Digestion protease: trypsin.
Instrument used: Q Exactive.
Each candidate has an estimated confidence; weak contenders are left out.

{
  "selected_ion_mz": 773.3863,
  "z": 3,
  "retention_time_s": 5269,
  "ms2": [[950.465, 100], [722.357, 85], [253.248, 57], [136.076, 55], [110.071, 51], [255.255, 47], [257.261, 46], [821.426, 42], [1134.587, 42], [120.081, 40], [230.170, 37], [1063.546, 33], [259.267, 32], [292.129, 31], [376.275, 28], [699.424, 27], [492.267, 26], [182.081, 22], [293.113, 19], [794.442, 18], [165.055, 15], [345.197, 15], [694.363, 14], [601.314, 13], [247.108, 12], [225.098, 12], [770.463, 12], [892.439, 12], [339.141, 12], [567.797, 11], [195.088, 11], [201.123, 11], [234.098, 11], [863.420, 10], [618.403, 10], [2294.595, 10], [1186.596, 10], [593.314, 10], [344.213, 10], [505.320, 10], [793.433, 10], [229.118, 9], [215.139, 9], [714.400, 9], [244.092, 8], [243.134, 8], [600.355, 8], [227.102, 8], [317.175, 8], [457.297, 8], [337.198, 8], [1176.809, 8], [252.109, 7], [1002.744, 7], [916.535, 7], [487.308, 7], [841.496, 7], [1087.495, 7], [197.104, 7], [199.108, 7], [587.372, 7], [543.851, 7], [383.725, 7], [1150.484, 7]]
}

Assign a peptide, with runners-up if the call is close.
1. (tmt)-FDTEVELAYFSHGGILQY - 98%

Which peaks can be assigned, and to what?
182.081 y_1 | 492.267 b_2 | 593.314 b_3 | 722.357 b_4 | 821.426 b_5 | 950.465 b_6 | 1063.546 b_7 | 1134.587 b_8 | 863.420 b_13^2 | 292.129 y_2-H2O | 293.113 y_2-NH3 | 694.363 a_4 | 793.433 a_5 | 195.088 HG internal | 197.104 SH-CO internal | 201.123 EV-CO internal | 215.139 EL-CO internal | 225.098 SH internal | 229.118 EV internal | 243.134 EL internal | 252.109 HGG internal | 339.141 SHGG internal | 110.071 H immonium | 120.081 F immonium | 136.076 Y immonium | 230.170 whole tag